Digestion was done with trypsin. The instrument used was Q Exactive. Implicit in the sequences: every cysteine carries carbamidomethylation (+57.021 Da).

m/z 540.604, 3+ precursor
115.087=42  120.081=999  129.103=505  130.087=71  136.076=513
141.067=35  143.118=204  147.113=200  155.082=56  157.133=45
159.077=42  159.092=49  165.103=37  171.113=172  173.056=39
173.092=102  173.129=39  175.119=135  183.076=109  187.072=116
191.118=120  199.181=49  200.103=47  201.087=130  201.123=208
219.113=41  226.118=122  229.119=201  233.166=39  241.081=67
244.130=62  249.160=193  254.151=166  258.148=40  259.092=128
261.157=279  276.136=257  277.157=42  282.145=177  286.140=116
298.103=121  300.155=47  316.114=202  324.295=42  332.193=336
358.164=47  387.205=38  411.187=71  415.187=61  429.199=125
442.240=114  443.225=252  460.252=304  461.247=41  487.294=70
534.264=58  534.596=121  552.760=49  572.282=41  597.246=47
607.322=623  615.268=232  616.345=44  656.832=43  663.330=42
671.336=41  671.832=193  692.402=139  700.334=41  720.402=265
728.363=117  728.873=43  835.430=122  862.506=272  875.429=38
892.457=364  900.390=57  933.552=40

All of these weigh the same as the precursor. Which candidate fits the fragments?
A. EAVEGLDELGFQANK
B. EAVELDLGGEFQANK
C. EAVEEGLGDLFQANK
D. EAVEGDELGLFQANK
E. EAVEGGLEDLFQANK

Best fit: C

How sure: 0.99
Matched peaks:
120.08: F immonium
607.32: y5
129.10: y1-18
892.46: y8
332.19: y3
460.25: y4
261.16: y2
720.40: y6
276.14: int FQ
443.23: y4-17
615.27: b6
201.12: int VE-28
143.12: int AV-28
316.11: int EEG
229.12: int VE
147.11: y1
282.15: b3-18
171.11: int AV
201.09: b2
259.09: int EE
429.20: b4
835.43: y7
534.60: precursor-18^3
298.10: int EEG-18
187.07: int EG
286.14: int LGD
442.24: y4-18
183.08: b2-18
173.09: a2
130.09: y1-17
411.19: b4-18
241.08: int EE-18
244.13: y2-17
900.39: b9
597.25: b6-18
300.16: b3
358.16: int VEE
200.10: int QA
159.08: int EG-28
173.06: int GD
875.43: y8-17